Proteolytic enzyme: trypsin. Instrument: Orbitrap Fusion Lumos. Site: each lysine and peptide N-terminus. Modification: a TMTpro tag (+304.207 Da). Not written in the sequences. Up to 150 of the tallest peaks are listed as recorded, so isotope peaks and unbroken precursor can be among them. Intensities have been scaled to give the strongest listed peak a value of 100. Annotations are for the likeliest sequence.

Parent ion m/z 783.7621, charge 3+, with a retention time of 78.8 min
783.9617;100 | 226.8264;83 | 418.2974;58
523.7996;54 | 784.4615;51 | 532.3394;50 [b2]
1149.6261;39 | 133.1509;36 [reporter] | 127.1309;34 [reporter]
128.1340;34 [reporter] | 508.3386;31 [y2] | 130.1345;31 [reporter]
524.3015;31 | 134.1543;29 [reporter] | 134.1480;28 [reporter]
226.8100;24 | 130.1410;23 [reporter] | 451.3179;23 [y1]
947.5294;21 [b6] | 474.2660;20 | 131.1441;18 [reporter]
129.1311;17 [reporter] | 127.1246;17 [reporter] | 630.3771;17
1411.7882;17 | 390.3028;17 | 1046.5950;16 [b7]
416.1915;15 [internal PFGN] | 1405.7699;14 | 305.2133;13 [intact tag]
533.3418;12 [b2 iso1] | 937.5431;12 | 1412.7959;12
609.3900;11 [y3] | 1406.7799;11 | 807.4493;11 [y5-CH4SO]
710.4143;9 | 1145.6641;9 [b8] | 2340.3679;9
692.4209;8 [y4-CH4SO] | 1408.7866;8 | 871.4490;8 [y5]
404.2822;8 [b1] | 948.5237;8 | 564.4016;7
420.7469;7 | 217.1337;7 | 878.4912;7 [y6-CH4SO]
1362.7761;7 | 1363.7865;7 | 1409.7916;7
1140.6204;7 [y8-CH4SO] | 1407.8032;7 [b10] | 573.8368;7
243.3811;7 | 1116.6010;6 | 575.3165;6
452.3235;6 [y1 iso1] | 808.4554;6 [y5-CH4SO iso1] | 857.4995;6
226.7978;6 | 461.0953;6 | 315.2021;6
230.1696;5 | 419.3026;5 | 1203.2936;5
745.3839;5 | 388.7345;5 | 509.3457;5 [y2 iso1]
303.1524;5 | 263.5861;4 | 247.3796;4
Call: VQPFGNVVVYADM[+15.9949]TGK (99%)
Modified residues: oxidation on M13
Error: -2.2 ppm
Matched intensity: 43%
Bond coverage: 10 of 15
Neutral mass: 2348.264 Da
Residues whose order the peaks leave open: P3-N6, V9-Y10, D12-M13